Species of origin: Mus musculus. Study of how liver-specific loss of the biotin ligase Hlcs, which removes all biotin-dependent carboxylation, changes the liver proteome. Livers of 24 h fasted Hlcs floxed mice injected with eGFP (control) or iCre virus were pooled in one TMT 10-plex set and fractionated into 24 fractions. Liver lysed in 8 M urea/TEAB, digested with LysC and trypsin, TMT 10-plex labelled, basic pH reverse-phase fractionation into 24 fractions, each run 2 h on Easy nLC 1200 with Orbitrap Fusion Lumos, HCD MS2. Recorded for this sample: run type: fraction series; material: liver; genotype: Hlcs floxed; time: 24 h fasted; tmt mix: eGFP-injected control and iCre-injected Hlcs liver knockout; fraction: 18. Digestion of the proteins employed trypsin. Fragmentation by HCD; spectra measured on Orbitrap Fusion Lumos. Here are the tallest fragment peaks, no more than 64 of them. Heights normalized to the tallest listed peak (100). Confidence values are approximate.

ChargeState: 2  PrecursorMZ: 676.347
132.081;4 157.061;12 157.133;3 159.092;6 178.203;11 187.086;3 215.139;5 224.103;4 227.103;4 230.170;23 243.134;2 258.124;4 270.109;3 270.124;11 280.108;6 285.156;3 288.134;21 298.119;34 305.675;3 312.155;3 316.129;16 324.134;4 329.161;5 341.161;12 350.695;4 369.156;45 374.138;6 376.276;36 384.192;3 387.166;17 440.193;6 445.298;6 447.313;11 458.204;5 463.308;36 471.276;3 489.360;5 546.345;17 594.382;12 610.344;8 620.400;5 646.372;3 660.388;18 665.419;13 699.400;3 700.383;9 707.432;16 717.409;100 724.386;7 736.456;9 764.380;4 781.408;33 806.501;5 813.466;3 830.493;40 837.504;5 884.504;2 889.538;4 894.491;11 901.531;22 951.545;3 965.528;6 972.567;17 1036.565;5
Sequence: EWAALGNM[Oxidation]SK[TMT6plex]
P(correct): 99%
Mods: oxidation on M8 and a TMT 6/10/11-plex tag on K10
Cleavages seen: 8 of 9
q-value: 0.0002
Neutral mass: 1350.679 Da
Residues whose order the peaks leave open: E1-W2
Peak annotations:
  717.41 y(5)-CH4SO
  369.16 b(3)-H2O
  830.49 y(6)-CH4SO
  463.31 y(2)
  376.28 y(1)
  298.12 b(2)-H2O
  781.41 y(5)
  230.17 whole tag
  901.53 y(7)-CH4SO
  288.13 a(2)
  660.39 y(4)-CH4SO
  546.35 y(3)-CH4SO
  387.17 b(3)
  972.57 y(8)-CH4SO
  316.13 b(2)
  894.49 y(6)
  610.34 y(3)
  724.39 y(4)
  440.19 b(4)-H2O
  159.09 immonium W
  965.53 y(7)
  445.30 y(2)-H2O
  329.16 internal WAA
  458.20 b(4)
  1036.57 y(8)
  764.38 y(5)-NH3
  285.16 internal LGN